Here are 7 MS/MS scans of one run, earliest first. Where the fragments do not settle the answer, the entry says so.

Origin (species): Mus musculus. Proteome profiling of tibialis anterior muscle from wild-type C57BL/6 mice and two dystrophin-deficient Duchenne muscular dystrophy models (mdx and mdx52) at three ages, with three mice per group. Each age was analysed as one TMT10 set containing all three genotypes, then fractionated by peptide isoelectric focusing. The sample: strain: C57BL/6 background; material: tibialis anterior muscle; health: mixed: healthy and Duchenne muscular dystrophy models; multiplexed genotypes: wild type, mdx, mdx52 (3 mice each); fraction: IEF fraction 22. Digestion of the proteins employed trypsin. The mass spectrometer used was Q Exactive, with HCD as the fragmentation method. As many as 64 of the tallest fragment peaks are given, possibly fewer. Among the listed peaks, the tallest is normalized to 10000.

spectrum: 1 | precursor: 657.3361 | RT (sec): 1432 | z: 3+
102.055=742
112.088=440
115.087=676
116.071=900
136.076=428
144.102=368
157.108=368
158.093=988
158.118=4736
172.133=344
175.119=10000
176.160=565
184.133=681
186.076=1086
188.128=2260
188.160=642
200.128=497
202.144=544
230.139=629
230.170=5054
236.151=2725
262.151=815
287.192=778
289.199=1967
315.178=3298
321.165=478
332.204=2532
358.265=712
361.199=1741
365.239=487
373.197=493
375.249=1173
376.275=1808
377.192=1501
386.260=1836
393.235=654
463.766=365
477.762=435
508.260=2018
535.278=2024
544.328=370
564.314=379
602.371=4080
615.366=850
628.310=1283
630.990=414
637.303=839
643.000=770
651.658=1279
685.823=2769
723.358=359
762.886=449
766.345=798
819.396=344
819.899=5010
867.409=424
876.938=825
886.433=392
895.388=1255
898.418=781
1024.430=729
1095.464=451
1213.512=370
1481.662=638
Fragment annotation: 175.119 y1 +R | 393.235 b1 +[TMT6plex]-Y | 508.260 b2 +D | 637.303 b3 +E | 766.345 b4 +E | 895.388 b5 +E | 1024.430 b6 +E | 1095.464 b7 +A | 819.899 b10(2+) +AK[TMT6plex]D | 157.108 y1-H2O | 158.093 y1-NH3 | 365.239 a1 | 544.328 AK[TMT6plex]D internal | 615.366 AAK[TMT6plex]D internal | 102.055 imm(E) | 112.088 imm(R-NH3) | 136.076 imm(Y) | 230.170 whole tag
Candidate peptides: {"[TMT6plex]-YDEEEEAAK[TMT6plex]DRR picked at isotope +1": "fairly high"}

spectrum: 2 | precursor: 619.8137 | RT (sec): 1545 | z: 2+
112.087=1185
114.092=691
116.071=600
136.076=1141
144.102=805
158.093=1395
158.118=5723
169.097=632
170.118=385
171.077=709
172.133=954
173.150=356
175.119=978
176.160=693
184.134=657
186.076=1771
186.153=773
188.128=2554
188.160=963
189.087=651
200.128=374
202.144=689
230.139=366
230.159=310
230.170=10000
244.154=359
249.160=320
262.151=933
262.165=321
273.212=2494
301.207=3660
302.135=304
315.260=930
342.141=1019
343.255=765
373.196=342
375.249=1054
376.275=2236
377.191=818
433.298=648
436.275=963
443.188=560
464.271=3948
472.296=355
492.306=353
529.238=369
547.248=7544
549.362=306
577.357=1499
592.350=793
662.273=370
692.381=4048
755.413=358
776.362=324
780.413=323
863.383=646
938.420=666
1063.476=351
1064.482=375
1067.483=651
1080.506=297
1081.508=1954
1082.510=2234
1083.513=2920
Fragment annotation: 175.119 y1 +R | 262.151 y2 +S | 547.248 y5 +STD[Dehydrated] | 662.273 y6 +D | 938.420 y8 +YI | 301.207 b1 +[TMT6plex]-A | 464.271 b2 +Y | 577.357 b3 +I | 692.381 b4 +D | 158.093 y1-NH3 | 342.141 y3-NH3 | 443.188 y4-NH3 | 529.238 y5-H2O | 273.212 a1 | 436.275 a2 | 549.362 a3 | 112.087 imm(R-NH3) | 136.076 imm(Y) | 230.170 whole tag
Candidate peptides: {"[TMT6plex]-AYIDSTD[Dehydrated]SR": "fairly high"}

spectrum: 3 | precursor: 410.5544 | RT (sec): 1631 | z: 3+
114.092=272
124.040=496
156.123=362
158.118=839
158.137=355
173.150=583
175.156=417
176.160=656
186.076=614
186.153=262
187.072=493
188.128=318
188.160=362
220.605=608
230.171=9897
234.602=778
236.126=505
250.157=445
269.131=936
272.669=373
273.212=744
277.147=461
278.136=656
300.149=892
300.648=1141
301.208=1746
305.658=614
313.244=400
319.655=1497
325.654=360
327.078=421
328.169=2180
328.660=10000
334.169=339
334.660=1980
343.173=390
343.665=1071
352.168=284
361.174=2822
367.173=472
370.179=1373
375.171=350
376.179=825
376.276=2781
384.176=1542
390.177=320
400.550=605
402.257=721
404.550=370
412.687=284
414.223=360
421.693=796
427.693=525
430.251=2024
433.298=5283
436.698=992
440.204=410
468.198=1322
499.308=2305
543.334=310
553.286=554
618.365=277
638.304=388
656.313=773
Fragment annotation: no ion series assigned
Candidate peptides: unassigned

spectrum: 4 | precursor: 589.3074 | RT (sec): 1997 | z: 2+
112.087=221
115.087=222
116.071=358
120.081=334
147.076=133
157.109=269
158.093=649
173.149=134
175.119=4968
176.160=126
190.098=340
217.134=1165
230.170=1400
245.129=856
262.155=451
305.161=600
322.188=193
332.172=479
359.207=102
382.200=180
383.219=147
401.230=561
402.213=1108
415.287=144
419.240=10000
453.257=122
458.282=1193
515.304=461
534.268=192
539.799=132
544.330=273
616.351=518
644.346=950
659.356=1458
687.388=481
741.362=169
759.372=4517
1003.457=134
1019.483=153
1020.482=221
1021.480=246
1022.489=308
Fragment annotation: 175.119 y1 +R | 322.188 y2 +F | 419.240 y3 +P | 534.268 y4 +D | 458.282 b1 +[TMT6plex]-K[Succinyl] | 515.304 b2 +G | 644.346 b3 +E | 759.372 b4 +D | 157.109 y1-H2O | 158.093 y1-NH3 | 305.161 y2-NH3 | 401.230 y3-H2O | 402.213 y3-NH3 | 741.362 b4-H2O | 616.351 a3 | 217.134 PF-CO internal | 245.129 PF internal | 112.087 imm(R-NH3) | 120.081 imm(F) | 230.170 whole tag
Candidate peptides: {"[TMT6plex]-K[Succinyl]GEDPFR": "fairly high"}

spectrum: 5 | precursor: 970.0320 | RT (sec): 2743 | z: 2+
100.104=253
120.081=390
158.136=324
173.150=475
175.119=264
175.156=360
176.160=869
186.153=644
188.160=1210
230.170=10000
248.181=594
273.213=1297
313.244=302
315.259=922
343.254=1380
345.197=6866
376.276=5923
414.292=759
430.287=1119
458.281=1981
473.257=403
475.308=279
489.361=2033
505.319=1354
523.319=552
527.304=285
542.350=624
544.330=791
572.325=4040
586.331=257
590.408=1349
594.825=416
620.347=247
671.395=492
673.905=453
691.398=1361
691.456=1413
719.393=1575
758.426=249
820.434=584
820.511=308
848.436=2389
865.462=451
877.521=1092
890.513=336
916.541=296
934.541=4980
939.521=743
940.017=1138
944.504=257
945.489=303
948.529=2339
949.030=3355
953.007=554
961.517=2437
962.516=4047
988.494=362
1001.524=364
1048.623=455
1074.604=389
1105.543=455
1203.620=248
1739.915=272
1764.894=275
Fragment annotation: 376.276 y1 +K[TMT6plex] | 489.361 y2 +L | 590.408 y3 +T | 691.456 y4 +T | 877.521 y6 +GE | 934.541 y7 +G | 345.197 b1 +[TMT6plex]-D | 458.281 b2 +L | 572.325 b3 +N | 719.393 b4 +F | 848.436 b5 +E | 430.287 a2 | 544.330 a3 | 691.398 a4 | 120.081 imm(F) | 230.170 whole tag
Candidate peptides: {"[TMT6plex]-DLNFERGGETTLK[TMT6plex] picked at isotope +1": "fairly high"}

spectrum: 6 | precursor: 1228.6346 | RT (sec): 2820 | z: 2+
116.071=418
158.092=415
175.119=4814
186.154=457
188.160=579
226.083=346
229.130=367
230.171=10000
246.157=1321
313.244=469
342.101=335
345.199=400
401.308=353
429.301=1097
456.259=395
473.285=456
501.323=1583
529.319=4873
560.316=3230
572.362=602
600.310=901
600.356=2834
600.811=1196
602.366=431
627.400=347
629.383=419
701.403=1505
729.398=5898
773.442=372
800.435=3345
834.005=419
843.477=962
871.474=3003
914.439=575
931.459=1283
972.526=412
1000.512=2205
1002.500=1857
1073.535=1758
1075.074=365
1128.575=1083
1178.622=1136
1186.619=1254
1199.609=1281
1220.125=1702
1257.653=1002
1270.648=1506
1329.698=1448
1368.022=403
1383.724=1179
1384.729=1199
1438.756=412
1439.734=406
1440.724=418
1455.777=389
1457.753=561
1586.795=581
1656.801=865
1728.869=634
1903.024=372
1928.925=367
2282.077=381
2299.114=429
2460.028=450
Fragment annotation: 175.119 y1 +R | 246.157 y2 +A | 473.285 y4 +NI | 560.316 y5 +S | 931.459 y8 +NQE | 1002.500 y9 +A | 1073.535 y10 +A | 1186.619 y11 +L | 1257.653 y12 +A | 529.319 b2 +[TMT6plex]-AK[Succinyl] | 600.356 b3 +A | 729.398 b4 +E | 800.435 b5 +A | 871.474 b6 +A | 1000.512 b7 +E | 1128.575 b8 +Q | 1199.609 b9 +A | 1270.648 b10 +A | 1383.724 b11 +L | 158.092 y1-NH3 | 229.130 y2-NH3 | 456.259 y4-NH3 | 914.439 y8-NH3 | 1439.734 y14-NH3 | 501.323 a2 | 572.362 a3 | 701.403 a4 | 843.477 a6 | 972.526 a7 | 1220.125 parent-NH3(2+) | 230.171 whole tag | 1384.729 b11 isotope
Candidate peptides: {"[TMT6plex]-AK[Succinyl]AEAAEQAALAANQESNIAR": "fairly high"}

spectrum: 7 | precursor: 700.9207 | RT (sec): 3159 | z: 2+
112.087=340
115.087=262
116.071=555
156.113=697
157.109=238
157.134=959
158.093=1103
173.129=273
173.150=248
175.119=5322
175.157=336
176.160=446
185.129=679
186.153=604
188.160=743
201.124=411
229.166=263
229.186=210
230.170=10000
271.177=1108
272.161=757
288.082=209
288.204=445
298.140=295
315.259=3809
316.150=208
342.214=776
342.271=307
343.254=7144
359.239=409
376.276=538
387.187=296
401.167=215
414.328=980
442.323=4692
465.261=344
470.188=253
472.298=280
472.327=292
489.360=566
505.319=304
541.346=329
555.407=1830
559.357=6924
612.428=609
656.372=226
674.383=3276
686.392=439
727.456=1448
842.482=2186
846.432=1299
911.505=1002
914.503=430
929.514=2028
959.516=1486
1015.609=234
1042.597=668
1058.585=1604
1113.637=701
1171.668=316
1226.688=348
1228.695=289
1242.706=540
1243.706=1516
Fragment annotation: 175.119 y1 +R | 288.204 y2 +I | 359.239 y3 +A | 472.327 y4 +L | 559.357 y5 +S | 674.383 y6 +N[Deamidated] | 846.432 y8 +GD | 959.516 y9 +L | 1058.585 y10 +V | 343.254 b1 +[TMT6plex]-L | 442.323 b2 +V | 555.407 b3 +L | 612.428 b4 +G | 727.456 b5 +D | 842.482 b6 +N[Deamidated] | 929.514 b7 +S | 1042.597 b8 +L | 1113.637 b9 +A | 157.109 y1-H2O | 158.093 y1-NH3 | 271.177 y2-NH3 | 342.214 y3-NH3 | 541.346 y5-H2O | 656.372 y6-H2O | 911.505 b7-H2O | 315.259 a1 | 414.328 a2 | 157.134 LA-CO internal | 173.129 SL-CO internal | 185.129 LA internal | 201.124 SL internal | 272.161 SLA internal | 288.082 GDN[Deamidated] internal | 298.140 N[Deamidated]SL-H2O internal | 316.150 N[Deamidated]SL internal | 387.187 N[Deamidated]SLA internal | 401.167 LGDN[Deamidated] internal | 112.087 imm(R-NH3) | 230.170 whole tag
Candidate peptides: {"[TMT6plex]-LVLGDN[Deamidated]SLAIR": "high"}